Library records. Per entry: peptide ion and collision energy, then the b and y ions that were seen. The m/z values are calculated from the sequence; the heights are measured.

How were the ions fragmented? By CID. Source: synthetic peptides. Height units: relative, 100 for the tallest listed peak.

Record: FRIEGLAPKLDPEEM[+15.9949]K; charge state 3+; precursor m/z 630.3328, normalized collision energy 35
[294.148]=11 "y2"
[304.177]=3 "b2"
[423.191]=3 "y3"
[503.250]=5 "y8(2+)"
[546.303]=11 "b4"
[552.233]=38 "y4"
[563.343]=11 "b10(2+)"
[587.295]=5 "y10(2+)"
[603.325]=19 "b5"
[620.856]=78 "b11(2+)"
[649.286]=89 "y5"
[672.347]=5 "y12(2+)"
[716.409]=22 "b6"
[733.904]=24 "b13(2+)"
[764.313]=14 "y6"
[787.446]=100 "b7"
[793.411]=5 "y14(2+)"
[798.425]=43 "b14(2+)"
[871.943]=8 "b15(2+)"
[877.397]=16 "y7"
[1012.594]=5 "b9"
[1102.545]=5 "y9"
[1240.705]=3 "b11"

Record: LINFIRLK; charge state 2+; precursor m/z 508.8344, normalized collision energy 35
[227.175]=14 "b2"
[260.197]=2 "y2"
[338.729]=2 "y5(2+)"
[341.218]=10 "b3"
[379.240]=2 "b6(2+)"
[395.750]=53 "y6(2+)"
[416.298]=11 "y3"
[452.292]=26 "y7(2+)"
[488.287]=6 "b4"
[529.382]=23 "y4"
[676.450]=25 "y5"
[757.472]=7 "b6"
[790.493]=100 "y6"
[870.556]=12 "b7"
[903.577]=2 "y7"

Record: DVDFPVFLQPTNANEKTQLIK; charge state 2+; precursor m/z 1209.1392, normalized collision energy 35
[501.340]=2 "y4"
[574.251]=2 "b5"
[602.387]=4 "y5"
[673.319]=4 "b6"
[678.878]=3 "y12(2+)"
[730.482]=2 "y6"
[742.907]=2 "y13(2+)"
[799.449]=3 "y14(2+)"
[820.388]=4 "b7"
[859.525]=2 "y7"
[872.983]=11 "y15(2+)"
[922.517]=1 "y16(2+)"
[933.472]=11 "b8"
[958.973]=2 "b17(2+)"
[971.044]=27 "y17(2+)"
[973.568]=4 "y8"
[1023.002]=2 "b18(2+)"
[1044.605]=53 "y9"
[1061.530]=18 "b9"
[1079.544]=2 "b19(2+)"
[1102.092]=9 "y19(2+)"
[1136.086]=5 "b20(2+)"
[1151.626]=17 "y20(2+)"
[1158.648]=7 "y10"
[1259.631]=3 "b11"
[1356.748]=100 "y12"
[1373.674]=1 "b12"
[1444.711]=1 "b13"
[1484.807]=19 "y13"
[1597.891]=18 "y14"
[1744.959]=14 "y15"
[1844.028]=4 "y16"
[1941.080]=7 "y17"

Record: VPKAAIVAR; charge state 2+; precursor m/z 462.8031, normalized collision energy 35
[175.119]=4 "y1"
[197.128]=5 "b2"
[246.156]=2 "y2"
[325.223]=7 "b3"
[340.229]=2 "b7(2+)"
[345.224]=5 "y3"
[364.742]=69 "y7(2+)"
[396.261]=11 "b4"
[413.269]=100 "y8(2+)"
[458.309]=5 "y4"
[529.346]=20 "y5"
[580.382]=3 "b6"
[600.383]=37 "y6"
[679.450]=1 "b7"
[728.478]=18 "y7"
[750.487]=2 "b8"
[825.531]=2 "y8"

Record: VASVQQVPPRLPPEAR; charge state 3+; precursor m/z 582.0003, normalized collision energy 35
[171.113]=2 "b2"
[175.119]=1 "y1"
[246.156]=5 "y2"
[258.145]=3 "b3"
[285.156]=2 "y5(2+)"
[357.213]=5 "b4"
[375.199]=2 "y3"
[468.275]=4 "y8(2+)"
[472.251]=2 "y4"
[485.272]=4 "b5"
[516.801]=94 "y9(2+)"
[531.806]=4 "b10(2+)"
[566.335]=27 "y10(2+)"
[569.304]=10 "y5"
[588.348]=1 "b11(2+)"
[613.330]=5 "b6"
[630.365]=22 "y11(2+)"
[636.875]=3 "b12(2+)"
[685.401]=7 "b13(2+)"
[694.394]=74 "y12(2+)"
[712.399]=24 "b7"
[743.928]=16 "y13(2+)"
[749.922]=6 "b14(2+)"
[785.441]=3 "b15(2+)"
[787.444]=100 "y14(2+)"
[809.452]=1 "b8"
[822.963]=22 "y15(2+)"

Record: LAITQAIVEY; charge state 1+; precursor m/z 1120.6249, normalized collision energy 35
[527.319]=6 "b5"
[594.313]=1 "y5"
[598.356]=22 "b6"
[711.440]=41 "b7"
[722.372]=3 "y6"
[810.508]=76 "b8"
[823.420]=6 "y7"
[936.504]=3 "y8"
[939.551]=100 "b9"

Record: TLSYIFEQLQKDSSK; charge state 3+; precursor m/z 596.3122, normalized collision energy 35
[215.139]=6 "b2"
[465.234]=1 "b4"
[467.254]=1 "y8(2+)"
[531.775]=1 "y9(2+)"
[578.318]=7 "b5"
[605.309]=5 "y10(2+)"
[661.851]=6 "y11(2+)"
[743.383]=7 "y12(2+)"
[786.899]=100 "y13(2+)"
[843.441]=2 "y14(2+)"

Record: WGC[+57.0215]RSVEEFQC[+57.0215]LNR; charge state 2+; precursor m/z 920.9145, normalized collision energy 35
[289.162]=2 "y2"
[402.246]=4 "y3"
[404.139]=4 "b3"
[502.716]=1 "b8(2+)"
[560.240]=11 "b4"
[562.277]=10 "y4"
[640.280]=2 "b10(2+)"
[641.298]=1 "y10(2+)"
[647.272]=4 "b5"
[690.335]=9 "y5"
[719.349]=10 "y11(2+)"
[720.295]=3 "b11(2+)"
[746.340]=8 "b6"
[776.837]=1 "b12(2+)"
[799.364]=6 "y12(2+)"
[827.875]=3 "y13(2+)"
[833.859]=2 "b13(2+)"
[837.404]=45 "y6"
[875.383]=100 "b7"
[966.446]=42 "y7"
[1004.425]=40 "b8"
[1095.489]=18 "y8"
[1151.494]=12 "b9"
[1194.557]=14 "y9"
[1279.552]=17 "b10"
[1281.589]=33 "y10"
[1439.583]=4 "b11"
[1552.667]=5 "b12"
[1666.710]=13 "b13"

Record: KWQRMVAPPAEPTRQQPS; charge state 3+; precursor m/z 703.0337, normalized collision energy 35
[203.103]=4 "y2"
[315.182]=2 "b2"
[407.214]=16 "y7(2+)"
[415.229]=5 "b6(2+)"
[443.240]=1 "b3"
[450.747]=18 "b7(2+)"
[459.220]=2 "y4"
[471.736]=2 "y8(2+)"
[499.274]=30 "b8(2+)"
[547.800]=12 "b9(2+)"
[555.781]=5 "y10(2+)"
[583.319]=25 "b10(2+)"
[599.341]=4 "b4"
[604.307]=99 "y11(2+)"
[615.321]=2 "y5"
[639.826]=11 "y12(2+)"
[647.840]=85 "b11(2+)"
[689.360]=2 "y13(2+)"
[696.366]=1 "b12(2+)"
[716.369]=1 "y6"
[730.382]=2 "b5"
[746.890]=2 "b13(2+)"
[813.421]=66 "y7"
[824.941]=6 "b14(2+)"
[829.450]=9 "b6"
[832.930]=3 "y15(2+)"
[888.970]=8 "b15(2+)"
[896.960]=18 "y16(2+)"
[900.487]=90 "b7"
[942.464]=13 "y8"
[952.999]=100 "b16(2+)"
[989.999]=89 "y17(2+)"
[997.540]=3 "b8"
[1013.501]=5 "y9"
[1110.554]=24 "y10"
[1165.630]=2 "b10"
[1207.607]=10 "y11"
[1278.644]=2 "y12"
[1294.672]=8 "b11"

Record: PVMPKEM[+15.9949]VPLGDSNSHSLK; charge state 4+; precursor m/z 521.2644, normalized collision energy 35
[197.128]=15 "b2"
[229.126]=2 "y6(3+)"
[242.648]=2 "y4(2+)"
[258.136]=1 "y7(3+)"
[260.197]=3 "y2"
[277.162]=2 "b5(2+)"
[286.164]=3 "y5(2+)"
[296.479]=1 "y8(3+)"
[315.486]=1 "y9(3+)"
[328.169]=6 "b3"
[341.683]=1 "b6(2+)"
[343.185]=2 "y6(2+)"
[347.229]=8 "y3"
[385.532]=55 "y11(3+)"
[386.701]=41 "y7(2+)"
[415.201]=7 "b7(2+)"
[418.554]=8 "y12(3+)"
[425.222]=5 "b4"
[444.215]=8 "y8(2+)"
[464.735]=43 "b8(2+)"
[467.566]=4 "y13(3+)"
[472.725]=25 "y9(2+)"
[484.288]=9 "y4"
[510.580]=5 "y14(3+)"
[513.262]=37 "b9(2+)"
[529.267]=7 "y10(2+)"
[553.317]=12 "b5"
[569.804]=28 "b10(2+)"
[571.320]=14 "y5"
[577.794]=86 "y11(2+)"
[579.276]=10 "b16(3+)"
[585.630]=73 "y16(3+)"
[598.314]=6 "b11(2+)"
[608.287]=21 "b17(3+)"
[627.328]=14 "y12(2+)"
[629.310]=100 "y17(3+)"
[645.982]=8 "b18(3+)"
[655.828]=33 "b12(2+)"
[662.333]=32 "y18(3+)"
[682.359]=3 "b6"
[685.363]=11 "y6"
[699.344]=6 "b13(2+)"
[700.846]=2 "y13(2+)"
[756.365]=4 "b14(2+)"
[765.367]=2 "y14(2+)"
[772.395]=7 "y7"
[799.881]=3 "b15(2+)"
[829.395]=5 "b7"
[868.411]=1 "b16(2+)"
[877.941]=10 "y16(2+)"
[887.422]=3 "y8"
[911.927]=1 "b17(2+)"
[928.463]=19 "b8"
[943.461]=1 "y17(2+)"
[944.443]=15 "y9"
[1057.527]=2 "y10"
[1154.580]=2 "y11"

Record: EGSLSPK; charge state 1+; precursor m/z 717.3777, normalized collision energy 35
[244.166]=100 "y2"
[274.103]=9 "b3"
[331.198]=54 "y3"
[387.187]=2 "b4"
[444.282]=11 "y4"
[474.219]=24 "b5"
[531.314]=13 "y5"
[571.272]=14 "b6"
[588.335]=77 "y6"